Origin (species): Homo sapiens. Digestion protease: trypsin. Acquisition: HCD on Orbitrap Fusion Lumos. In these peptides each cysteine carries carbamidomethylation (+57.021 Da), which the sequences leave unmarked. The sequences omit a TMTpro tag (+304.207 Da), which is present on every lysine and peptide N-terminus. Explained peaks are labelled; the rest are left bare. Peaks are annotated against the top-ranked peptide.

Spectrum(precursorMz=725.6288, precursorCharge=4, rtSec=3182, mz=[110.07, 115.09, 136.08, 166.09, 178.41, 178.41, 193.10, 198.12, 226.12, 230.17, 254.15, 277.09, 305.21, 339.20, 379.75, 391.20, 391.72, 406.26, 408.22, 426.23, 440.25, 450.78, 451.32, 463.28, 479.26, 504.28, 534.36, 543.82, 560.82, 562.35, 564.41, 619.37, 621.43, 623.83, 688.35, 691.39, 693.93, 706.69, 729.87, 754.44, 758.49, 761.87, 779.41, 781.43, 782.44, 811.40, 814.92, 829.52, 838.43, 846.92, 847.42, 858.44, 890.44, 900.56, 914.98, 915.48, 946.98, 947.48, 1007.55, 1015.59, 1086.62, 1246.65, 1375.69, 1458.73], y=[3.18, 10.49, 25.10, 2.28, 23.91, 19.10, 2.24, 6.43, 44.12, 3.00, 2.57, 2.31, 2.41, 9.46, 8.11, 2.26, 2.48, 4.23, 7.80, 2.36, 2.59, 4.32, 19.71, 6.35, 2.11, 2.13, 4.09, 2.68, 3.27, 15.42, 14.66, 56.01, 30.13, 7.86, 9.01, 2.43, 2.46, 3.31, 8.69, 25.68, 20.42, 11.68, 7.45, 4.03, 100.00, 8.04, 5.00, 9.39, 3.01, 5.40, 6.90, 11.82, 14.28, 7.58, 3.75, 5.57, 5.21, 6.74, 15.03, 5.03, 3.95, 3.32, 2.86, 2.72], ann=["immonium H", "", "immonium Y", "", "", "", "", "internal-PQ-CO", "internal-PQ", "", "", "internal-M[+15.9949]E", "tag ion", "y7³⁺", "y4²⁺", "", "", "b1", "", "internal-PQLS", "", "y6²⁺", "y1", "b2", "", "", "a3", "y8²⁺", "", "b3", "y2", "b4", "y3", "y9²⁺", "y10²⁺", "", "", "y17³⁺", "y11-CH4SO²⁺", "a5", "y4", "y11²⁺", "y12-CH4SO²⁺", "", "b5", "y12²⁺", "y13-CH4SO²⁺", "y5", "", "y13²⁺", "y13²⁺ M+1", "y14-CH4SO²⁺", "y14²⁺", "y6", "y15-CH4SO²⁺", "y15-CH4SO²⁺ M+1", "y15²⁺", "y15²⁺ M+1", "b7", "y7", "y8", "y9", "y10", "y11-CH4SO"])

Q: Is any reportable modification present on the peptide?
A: Yes, the peptide has oxidation on M12.

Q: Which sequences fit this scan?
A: TGVGYPQLSAVM[+15.9949]ECADAAHGLK
Certainty: very high
Other candidates: none

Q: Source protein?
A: GMP reductase 2 (GMPR2, Q9P2T1), residues 192 to 213.